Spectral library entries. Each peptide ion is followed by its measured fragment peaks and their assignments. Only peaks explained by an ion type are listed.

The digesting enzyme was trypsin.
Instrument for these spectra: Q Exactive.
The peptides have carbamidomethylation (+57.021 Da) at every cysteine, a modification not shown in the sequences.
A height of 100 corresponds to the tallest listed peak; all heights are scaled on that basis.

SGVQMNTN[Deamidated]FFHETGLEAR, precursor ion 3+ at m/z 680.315
110.071 43 Imm-H
120.081 100 Imm-F
129.102 28 int(GV-CO)
157.097 24 int(GV)
175.119 51 y1
228.134 32 int(VQ)
244.129 35 b3
246.156 56 y2
285.135 16 int(FH)
456.731 31 y8^2
545.307 15 y5
603.800 30 y10^2
646.353 69 y6
661.313 31 y11^2
711.837 17 y12^2
775.397 57 y7
834.382 23 y14^2
912.453 70 y8
1059.523 26 y9
1206.597 24 y10
1321.617 30 y11
Probability correct: 99%